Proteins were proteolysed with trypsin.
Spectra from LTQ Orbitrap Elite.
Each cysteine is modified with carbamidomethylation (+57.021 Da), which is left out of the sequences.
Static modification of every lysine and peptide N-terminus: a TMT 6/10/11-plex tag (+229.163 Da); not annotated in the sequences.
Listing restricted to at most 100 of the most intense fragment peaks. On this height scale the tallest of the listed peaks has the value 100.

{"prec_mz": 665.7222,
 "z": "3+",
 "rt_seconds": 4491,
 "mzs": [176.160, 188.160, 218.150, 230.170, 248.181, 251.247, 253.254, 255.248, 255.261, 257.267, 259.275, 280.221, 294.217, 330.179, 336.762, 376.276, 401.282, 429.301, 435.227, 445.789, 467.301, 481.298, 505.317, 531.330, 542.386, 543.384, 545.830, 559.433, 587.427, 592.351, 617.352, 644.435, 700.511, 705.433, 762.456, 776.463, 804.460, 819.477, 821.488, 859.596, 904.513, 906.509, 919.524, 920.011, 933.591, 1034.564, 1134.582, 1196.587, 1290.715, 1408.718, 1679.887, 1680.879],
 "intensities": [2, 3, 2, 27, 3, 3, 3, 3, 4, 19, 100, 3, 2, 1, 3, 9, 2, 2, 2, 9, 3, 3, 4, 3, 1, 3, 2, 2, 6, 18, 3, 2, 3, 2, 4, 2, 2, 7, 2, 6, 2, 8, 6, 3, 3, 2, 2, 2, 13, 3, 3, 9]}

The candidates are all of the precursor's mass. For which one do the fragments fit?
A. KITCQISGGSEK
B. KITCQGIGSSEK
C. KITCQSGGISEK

Answer: C (KITCQSGGISEK). Count the b and y ions that match: 11 for A, 11 for B and 16 for C.

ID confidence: 0.99
Ion assignments:
ion	m/z
y1	376.276
y2	505.317
y3	592.351
y4	705.433
y5	762.456
y6	819.477
y7	906.509
y8	1034.564
y11	1408.718
b1	587.427
b1^2+	294.217
b2	700.511
b3^2+	401.282
b4^2+	481.298
b7^2+	617.352
b8	1290.715
a1	559.433
whole tag	230.170